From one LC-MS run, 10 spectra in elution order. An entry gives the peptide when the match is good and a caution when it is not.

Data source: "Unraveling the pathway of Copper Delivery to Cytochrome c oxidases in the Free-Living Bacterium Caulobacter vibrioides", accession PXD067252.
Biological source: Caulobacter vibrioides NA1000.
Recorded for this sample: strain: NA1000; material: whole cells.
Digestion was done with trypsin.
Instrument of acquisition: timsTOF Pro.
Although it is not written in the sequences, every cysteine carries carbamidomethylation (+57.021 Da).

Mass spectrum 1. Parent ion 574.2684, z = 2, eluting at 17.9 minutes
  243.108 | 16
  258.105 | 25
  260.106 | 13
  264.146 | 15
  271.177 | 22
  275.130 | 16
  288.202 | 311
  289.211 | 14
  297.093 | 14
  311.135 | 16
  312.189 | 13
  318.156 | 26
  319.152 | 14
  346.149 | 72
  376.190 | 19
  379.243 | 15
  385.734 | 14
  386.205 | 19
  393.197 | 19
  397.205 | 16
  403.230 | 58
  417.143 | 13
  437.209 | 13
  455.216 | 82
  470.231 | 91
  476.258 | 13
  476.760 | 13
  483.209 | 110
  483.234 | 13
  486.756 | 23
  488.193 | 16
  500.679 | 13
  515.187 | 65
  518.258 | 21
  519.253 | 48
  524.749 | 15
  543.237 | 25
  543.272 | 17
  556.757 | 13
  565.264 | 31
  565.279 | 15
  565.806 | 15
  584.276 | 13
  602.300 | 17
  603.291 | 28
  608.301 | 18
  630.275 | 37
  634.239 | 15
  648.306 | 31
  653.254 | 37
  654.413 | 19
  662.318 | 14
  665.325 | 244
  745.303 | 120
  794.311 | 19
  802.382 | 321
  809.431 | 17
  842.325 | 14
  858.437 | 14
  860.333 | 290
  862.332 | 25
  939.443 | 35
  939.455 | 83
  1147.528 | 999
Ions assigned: no assignments
Matches: no peptide assigned

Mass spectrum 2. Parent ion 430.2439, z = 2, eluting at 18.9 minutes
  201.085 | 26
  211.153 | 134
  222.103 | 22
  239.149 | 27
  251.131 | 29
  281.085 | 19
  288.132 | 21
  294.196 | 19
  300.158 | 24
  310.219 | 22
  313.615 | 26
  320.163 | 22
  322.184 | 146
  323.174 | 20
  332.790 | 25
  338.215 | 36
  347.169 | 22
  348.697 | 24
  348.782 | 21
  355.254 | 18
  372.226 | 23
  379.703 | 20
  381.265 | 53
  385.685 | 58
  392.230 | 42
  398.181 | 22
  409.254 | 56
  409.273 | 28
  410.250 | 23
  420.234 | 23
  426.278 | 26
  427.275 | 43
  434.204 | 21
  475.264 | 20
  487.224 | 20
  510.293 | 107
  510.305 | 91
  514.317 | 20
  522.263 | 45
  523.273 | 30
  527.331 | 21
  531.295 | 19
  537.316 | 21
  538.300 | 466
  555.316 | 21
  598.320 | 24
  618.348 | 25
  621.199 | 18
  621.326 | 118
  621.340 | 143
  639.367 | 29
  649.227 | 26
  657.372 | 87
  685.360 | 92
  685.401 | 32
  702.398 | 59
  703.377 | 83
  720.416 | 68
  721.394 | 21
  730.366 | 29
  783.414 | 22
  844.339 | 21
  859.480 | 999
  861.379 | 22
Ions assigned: no assignments
Matches: unidentified

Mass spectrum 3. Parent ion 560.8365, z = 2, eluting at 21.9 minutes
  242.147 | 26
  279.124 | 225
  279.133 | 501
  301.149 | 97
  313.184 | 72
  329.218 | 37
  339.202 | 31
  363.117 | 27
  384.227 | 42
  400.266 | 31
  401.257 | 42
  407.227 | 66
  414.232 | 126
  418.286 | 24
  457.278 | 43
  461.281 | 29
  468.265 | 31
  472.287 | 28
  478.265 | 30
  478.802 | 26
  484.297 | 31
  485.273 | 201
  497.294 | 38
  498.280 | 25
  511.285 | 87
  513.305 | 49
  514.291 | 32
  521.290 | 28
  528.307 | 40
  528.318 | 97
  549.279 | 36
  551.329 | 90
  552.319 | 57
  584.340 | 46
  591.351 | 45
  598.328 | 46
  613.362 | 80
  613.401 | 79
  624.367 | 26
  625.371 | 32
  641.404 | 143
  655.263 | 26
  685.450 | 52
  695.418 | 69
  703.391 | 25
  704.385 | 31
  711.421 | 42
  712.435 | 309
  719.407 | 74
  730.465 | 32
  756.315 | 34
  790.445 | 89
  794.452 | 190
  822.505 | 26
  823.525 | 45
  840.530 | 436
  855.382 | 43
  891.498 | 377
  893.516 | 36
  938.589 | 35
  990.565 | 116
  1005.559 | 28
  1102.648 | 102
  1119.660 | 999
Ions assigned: no assignments
Matches: unidentified

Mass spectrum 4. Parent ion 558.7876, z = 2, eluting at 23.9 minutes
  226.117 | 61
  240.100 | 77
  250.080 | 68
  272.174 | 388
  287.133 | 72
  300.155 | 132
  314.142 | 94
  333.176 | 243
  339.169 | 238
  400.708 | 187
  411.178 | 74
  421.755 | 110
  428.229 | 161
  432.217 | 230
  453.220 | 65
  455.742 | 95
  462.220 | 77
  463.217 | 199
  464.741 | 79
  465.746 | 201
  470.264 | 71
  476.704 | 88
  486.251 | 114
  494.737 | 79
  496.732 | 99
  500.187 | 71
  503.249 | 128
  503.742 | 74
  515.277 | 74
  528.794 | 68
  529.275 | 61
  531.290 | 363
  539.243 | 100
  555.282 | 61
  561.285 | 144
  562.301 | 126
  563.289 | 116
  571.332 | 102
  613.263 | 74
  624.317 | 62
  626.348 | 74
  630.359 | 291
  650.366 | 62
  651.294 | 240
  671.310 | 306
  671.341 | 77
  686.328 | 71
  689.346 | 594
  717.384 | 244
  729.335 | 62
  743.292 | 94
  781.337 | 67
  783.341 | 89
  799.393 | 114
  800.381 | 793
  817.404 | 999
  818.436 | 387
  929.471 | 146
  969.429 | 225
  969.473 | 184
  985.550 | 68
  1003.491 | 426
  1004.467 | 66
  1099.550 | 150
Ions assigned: 817.404 [y(8)], 800.381 [y(8)-17], 689.346 [y(6)], 272.174 [y(2)], 465.746 [y(9)^2+], 428.229 [b(4)]
Matches: {"WLGAM(+15.99)QAAPR": "40%"}

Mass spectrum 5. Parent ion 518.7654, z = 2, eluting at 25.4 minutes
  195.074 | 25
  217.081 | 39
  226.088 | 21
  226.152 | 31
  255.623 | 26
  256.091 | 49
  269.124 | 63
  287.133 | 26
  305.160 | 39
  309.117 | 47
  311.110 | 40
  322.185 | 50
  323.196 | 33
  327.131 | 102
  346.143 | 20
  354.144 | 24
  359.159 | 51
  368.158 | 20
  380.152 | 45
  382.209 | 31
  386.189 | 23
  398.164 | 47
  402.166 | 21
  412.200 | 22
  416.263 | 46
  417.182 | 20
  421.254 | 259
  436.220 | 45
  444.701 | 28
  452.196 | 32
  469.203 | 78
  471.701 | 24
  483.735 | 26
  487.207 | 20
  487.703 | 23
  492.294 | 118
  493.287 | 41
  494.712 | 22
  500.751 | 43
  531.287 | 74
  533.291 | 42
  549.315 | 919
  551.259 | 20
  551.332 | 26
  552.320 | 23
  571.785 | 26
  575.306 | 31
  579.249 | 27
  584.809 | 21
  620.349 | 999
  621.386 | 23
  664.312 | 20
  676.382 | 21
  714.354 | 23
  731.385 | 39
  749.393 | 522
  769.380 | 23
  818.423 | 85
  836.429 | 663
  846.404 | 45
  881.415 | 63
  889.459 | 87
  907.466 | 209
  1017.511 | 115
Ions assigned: no assignments
Matches: unknown
Several fragments fit a peptide of similar m/z: GAASEAGAVFR, charge 2, m/z 518.26; its peaks: 287.133 [b(4)], 322.185 [y(2)], 421.254 [y(3)], 492.294 [y(4)], 549.315 [y(5)], 620.349 [y(6)], 749.393 [y(7)], 836.429 [y(8)], 907.466 [y(9)]

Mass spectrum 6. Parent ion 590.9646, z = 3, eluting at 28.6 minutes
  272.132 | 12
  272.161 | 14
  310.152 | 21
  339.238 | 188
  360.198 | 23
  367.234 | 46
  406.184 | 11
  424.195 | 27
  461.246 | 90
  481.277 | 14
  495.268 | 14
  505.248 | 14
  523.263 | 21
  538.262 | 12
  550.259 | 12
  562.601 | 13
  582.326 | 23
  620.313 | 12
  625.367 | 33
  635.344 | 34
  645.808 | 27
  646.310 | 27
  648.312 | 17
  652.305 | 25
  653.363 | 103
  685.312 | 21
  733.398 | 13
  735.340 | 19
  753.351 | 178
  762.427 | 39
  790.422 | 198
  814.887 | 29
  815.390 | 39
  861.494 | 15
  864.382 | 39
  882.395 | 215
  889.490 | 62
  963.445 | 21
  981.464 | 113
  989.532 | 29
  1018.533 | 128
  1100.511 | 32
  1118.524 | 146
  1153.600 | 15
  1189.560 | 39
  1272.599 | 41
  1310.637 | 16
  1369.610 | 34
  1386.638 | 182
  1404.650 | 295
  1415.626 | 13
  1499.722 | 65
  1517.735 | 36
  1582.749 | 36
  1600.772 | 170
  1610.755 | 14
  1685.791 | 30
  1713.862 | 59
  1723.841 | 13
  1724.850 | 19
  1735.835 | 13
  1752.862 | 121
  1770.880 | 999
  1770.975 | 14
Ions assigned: no assignments
Matches: no peptide assigned

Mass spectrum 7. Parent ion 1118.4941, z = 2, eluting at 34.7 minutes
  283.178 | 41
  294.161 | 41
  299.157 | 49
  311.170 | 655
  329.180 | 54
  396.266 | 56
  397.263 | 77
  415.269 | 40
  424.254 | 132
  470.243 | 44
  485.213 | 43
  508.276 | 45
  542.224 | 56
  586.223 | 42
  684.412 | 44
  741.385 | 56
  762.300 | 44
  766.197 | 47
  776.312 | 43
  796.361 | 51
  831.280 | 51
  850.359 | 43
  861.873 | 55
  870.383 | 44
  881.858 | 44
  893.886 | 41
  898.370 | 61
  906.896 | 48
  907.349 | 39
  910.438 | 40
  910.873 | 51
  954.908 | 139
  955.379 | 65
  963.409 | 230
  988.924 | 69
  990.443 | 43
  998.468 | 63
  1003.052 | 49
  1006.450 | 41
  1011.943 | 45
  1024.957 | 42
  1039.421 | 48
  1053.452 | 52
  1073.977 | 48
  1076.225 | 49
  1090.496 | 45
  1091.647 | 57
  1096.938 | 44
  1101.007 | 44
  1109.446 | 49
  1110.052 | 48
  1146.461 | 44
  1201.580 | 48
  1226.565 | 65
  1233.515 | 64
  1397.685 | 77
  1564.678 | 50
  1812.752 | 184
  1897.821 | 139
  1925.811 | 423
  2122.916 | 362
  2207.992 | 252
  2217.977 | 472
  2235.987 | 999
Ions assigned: no assignments
Matches: unidentified

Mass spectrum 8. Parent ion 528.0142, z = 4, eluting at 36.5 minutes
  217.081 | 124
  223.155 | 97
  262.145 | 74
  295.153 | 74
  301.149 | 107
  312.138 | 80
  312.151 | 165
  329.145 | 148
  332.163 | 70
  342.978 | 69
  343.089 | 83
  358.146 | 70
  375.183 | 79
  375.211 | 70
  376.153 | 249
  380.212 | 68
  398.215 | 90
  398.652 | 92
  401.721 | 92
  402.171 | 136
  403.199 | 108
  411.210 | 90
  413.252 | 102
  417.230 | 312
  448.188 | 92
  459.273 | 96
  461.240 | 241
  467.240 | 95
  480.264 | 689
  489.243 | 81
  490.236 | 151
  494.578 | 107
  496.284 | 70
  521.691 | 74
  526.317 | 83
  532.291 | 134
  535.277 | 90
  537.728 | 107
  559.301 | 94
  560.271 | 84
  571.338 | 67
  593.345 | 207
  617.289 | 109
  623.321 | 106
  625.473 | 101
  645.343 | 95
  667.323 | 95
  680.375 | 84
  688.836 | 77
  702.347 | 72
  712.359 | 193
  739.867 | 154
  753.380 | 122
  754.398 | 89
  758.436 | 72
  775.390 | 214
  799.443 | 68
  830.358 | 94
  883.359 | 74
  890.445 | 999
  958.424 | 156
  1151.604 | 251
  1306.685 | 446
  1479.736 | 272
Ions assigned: no assignments
Matches: not identified

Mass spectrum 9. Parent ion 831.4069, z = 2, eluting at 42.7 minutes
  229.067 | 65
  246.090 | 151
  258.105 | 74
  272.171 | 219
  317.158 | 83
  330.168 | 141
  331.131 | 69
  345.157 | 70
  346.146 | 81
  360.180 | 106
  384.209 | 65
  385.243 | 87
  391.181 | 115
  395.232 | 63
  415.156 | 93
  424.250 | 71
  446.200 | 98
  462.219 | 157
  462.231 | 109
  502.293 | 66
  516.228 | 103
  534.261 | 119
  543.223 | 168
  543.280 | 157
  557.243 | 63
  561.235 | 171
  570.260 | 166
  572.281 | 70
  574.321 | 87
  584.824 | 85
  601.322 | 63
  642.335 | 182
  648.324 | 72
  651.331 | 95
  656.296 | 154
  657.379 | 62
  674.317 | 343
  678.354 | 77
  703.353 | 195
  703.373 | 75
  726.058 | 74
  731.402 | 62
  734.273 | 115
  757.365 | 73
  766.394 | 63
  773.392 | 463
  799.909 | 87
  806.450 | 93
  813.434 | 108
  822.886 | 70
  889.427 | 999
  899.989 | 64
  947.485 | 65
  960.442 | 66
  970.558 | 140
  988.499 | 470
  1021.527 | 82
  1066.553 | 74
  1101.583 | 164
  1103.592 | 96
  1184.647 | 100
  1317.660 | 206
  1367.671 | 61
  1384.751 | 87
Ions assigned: no assignments
Matches: no reliable match

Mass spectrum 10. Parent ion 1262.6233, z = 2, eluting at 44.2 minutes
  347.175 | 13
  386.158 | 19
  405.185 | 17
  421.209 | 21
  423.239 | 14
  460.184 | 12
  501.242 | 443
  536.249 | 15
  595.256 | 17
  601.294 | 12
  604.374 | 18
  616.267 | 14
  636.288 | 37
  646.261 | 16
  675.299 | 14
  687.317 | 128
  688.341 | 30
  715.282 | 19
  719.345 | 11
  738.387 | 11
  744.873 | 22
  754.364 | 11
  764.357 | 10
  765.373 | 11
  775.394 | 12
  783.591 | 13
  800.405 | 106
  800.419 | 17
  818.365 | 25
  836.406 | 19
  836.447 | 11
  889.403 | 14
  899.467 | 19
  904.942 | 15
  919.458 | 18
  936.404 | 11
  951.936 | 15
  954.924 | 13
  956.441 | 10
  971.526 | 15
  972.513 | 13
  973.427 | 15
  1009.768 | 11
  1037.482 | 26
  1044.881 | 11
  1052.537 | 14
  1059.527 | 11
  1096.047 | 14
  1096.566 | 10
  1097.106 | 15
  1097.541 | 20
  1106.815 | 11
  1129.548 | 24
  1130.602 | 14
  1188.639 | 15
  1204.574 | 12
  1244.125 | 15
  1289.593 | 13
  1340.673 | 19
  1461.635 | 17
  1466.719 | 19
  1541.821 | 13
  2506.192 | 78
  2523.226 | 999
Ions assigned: no assignments
Matches: unassigned
Several fragments fit a peptide of similar m/z: AYVSNTGAATTWTAASAVLWPGDGR, charge 2, m/z 1262.12; its peaks: 421.209 [b(4)], 501.242 [y(5)], 687.317 [y(6)], 764.357 [b(8)], 800.405 [y(7)]